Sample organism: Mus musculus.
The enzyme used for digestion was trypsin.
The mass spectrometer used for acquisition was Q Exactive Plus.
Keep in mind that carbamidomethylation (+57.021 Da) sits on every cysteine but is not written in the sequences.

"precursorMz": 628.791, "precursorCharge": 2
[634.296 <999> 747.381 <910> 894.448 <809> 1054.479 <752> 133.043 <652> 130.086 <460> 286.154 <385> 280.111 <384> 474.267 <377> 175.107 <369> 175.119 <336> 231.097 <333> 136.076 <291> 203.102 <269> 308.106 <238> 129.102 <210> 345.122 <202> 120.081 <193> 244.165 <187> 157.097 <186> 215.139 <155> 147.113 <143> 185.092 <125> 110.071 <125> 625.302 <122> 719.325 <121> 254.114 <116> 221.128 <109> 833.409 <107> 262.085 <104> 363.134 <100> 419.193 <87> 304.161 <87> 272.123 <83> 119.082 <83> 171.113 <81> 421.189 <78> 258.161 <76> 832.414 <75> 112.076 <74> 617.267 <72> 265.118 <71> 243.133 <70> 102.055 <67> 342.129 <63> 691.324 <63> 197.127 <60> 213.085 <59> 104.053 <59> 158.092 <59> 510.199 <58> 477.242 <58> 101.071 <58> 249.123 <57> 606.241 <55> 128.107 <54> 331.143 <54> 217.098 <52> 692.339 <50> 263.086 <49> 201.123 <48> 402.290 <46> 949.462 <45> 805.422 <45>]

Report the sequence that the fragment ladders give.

The precursor ion at m/z 628.791 carries charge 2+, so its neutral mass is 1255.567 Da.

The y-ion series, read from the C-terminus, with a start of 19.018 (water plus a proton):
y1 175.119: +156.101 = R
y2 304.161: +129.042 = E
y4 474.267: +170.106 = a gap (could be A + V, or G + L/I, in either order)
y5 634.296: +160.029 = C(+57.02)
y6 747.381: +113.085 = L/I
y7 894.448: +147.067 = F
y8 1054.479: +160.031 = C(+57.02)
Last y -> MH+ (whole peptide): 202.10 = a gap (could be A + M, or T + T, in either order)

b series, read from the N-terminus, starting from a proton (1.007):
b2 203.102: +202.095 = a gap (could be A + M, or T + T, in either order)
b3 363.134: +160.032 = C(+57.02)
b4 510.199: +147.065 = F

So far the sequence reads [202.095]CFLC[170.106]ER, with masses in place of the unread parts. Mass does not tell L from I, so L stands for either.

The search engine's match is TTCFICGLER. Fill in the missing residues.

202.095: TT, 202.095 by calculation
170.106: GL, 170.106 by calculation
Peptide mass: 1255.569 Da (calculated).

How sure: 99%
Ion assignments:
- immonium E, 102.055
- immonium F, 120.081
- immonium C(cam), 133.043
- y1-NH3, 158.092
- int GL, 171.113
- a2, 175.107
- y1, 175.119
- b2-H2O, 185.092
- b2, 203.102
- int LE-CO, 215.139
- int LE, 243.133
- int TC, 262.085
- int CF-CO, 280.111
- y2-H2O, 286.154
- y2, 304.161
- int CF, 308.106
- int ICG, 331.143
- b3-H2O, 345.122
- b3, 363.134
- int CFI, 421.189
- y4, 474.267
- b4, 510.199
- y5-NH3, 617.267
- y5, 634.296
- y6, 747.381
- y7, 894.448
- y8, 1054.479